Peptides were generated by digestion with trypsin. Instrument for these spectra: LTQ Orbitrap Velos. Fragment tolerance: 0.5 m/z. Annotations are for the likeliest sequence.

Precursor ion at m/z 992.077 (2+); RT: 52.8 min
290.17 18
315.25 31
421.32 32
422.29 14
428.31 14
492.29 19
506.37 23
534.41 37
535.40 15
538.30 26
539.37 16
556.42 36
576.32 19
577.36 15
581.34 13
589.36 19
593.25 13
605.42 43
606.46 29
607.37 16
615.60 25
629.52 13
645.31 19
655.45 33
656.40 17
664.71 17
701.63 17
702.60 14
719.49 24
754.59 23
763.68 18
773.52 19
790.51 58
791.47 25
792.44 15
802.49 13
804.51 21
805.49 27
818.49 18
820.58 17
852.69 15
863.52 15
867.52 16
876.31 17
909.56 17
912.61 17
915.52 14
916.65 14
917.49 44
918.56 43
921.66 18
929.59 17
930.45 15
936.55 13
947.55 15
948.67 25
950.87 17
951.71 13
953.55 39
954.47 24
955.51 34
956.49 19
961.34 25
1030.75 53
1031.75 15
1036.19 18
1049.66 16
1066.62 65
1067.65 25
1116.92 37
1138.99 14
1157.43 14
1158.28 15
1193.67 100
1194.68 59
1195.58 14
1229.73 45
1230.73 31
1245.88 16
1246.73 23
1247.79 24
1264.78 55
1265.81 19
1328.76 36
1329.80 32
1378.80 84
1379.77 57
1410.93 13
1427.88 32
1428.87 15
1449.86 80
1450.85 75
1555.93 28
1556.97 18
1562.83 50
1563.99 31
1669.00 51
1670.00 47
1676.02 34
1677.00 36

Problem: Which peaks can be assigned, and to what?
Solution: 315.25 (y3) | 428.31 (y4) | 556.42 (y5) | 655.45 (y6) | 754.59 (y7) | 917.49 (y8) | 1030.75 (y9) | 1193.67 (y10) | 1264.78 (y11) | 1378.80 (y12) | 1449.86 (y13) | 1562.83 (y14) | 1676.02 (y15) | 421.32 (b4) | 534.41 (b5) | 605.42 (b6) | 719.49 (b7) | 790.51 (b8) | 953.55 (b9) | 1066.62 (b10) | 1229.73 (b11) | 1328.76 (b12) | 1427.88 (b13) | 1555.93 (b14) | 1669.00 (b15) | 538.30 (y5-18) | 1247.79 (y11-17) | 290.17 (b3-18) | 773.52 (b8-17) | 936.55 (b9-17) | 1049.66 (b10-17) | 506.37 (a5) | 535.40 (b5 M+1) | 656.40 (y6 M+1) | 791.47 (b8 M+1) | 954.47 (b9 M+1) | 1031.75 (y9 M+1) | 1067.65 (b10 M+1) | 1194.68 (y10 M+1) | 1230.73 (b11 M+1) | 1265.81 (y11 M+1) | 1329.80 (b12 M+1) | 1379.77 (y12 M+1) | 1428.87 (b13 M+1) | 1450.85 (y13 M+1) | 1556.97 (b14 M+1) | 1563.99 (y14 M+1) | 1670.00 (b15 M+1) | 1677.00 (y15 M+1)

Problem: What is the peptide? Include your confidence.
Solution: HGLLLANAYIYVVQLPAK, probability 99%

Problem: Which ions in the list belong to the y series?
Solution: y3, y4, y5, y6, y7, y8, y9, y10, y11, y12, y13, y14 and y15.

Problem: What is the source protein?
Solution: Neural cell adhesion molecule L1 (L1CAM, P32004), residues 410 to 427.

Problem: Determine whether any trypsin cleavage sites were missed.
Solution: None.

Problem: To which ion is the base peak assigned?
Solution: The peak at m/z 1193.67 is the ion y10, which here means the last 10 residues (YIYVVQLPAK), charge 1+.